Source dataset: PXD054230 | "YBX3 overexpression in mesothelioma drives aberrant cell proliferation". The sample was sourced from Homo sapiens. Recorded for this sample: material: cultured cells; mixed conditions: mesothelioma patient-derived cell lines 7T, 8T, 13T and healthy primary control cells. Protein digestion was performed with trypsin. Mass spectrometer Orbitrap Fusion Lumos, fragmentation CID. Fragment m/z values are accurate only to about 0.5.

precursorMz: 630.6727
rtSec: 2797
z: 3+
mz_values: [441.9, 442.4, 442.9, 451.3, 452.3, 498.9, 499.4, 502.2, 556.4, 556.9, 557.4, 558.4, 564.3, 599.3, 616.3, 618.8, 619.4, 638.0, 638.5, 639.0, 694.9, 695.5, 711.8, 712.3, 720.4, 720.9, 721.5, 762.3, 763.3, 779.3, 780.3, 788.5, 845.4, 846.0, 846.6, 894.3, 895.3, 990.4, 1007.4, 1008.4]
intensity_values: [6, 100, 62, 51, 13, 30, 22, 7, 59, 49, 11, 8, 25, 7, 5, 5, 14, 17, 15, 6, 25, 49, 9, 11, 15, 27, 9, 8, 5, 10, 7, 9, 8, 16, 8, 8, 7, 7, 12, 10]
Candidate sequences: {"AEDGENYDIK[TMTpro]K[TMTpro]": 0.99}
Chemical formula: C70[13C]14H134N16[15N]4O28 | Monoisotopic mass: 1889.0028 Da | Mass error: -3.4 ppm | Cleavages seen: 7 of 10 | Protein match: Tubulin-specific chaperone A (TBCA, O75347) | Location: 42-52 | Neutral mass: 1888.996 Da
Fragment assignments: y2(2+) (442.4), y4(2+) (556.4), y1 (451.3), y3(2+) (498.9), y9(3+) (564.3), y6(2+) (694.9), y5(2+) (638.0), b10(2+) (720.4), y1+i (452.3), b9 (1007.4), b7 (779.3), y9(2+) (845.4), b8 (894.3), b7-NH3 (762.3), b6-NH3 (599.3), b9-NH3 (990.4), b5 (502.2), b6 (616.3)